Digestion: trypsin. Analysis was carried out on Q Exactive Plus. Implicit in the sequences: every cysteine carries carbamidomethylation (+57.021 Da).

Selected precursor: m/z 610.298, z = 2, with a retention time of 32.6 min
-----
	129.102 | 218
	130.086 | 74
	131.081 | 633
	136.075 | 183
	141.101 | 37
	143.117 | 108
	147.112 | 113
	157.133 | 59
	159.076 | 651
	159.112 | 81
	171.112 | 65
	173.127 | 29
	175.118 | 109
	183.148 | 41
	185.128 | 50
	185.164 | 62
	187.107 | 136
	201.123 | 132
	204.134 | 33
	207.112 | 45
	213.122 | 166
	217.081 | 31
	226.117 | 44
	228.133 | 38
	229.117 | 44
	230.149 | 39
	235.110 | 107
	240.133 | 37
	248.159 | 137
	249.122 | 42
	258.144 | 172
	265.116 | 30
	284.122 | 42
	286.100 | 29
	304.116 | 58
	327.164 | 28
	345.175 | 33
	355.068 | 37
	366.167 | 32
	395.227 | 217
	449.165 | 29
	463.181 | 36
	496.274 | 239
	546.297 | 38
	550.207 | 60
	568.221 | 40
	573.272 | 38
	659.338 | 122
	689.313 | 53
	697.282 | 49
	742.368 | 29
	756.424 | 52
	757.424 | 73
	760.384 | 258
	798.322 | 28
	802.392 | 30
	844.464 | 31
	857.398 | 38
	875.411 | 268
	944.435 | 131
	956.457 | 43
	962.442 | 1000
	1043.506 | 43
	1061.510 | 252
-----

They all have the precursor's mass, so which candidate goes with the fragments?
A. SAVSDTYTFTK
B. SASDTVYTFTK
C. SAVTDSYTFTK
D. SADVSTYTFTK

A.

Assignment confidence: near certain
Marked peaks:
mz,ion
129.102,y1-H2O
130.086,y1-NH3
131.081,a2
136.075,Imm-Y
143.117,AV-CO internal
147.112,y1
159.076,b2
159.112,VS-CO internal
171.112,AV internal
187.107,VS internal
217.081,DT internal
230.149,a3
240.133,b3-H2O
248.159,y2
249.122,TF internal
258.144,b3
265.116,TY internal
327.164,b4-H2O
345.175,b4
366.167,TYT internal
395.227,y3
496.274,y4
659.338,y5
742.368,y6-H2O
760.384,y6
857.398,y7-H2O
875.411,y7
944.435,y8-H2O
962.442,y8
1043.506,y9-H2O
1061.510,y9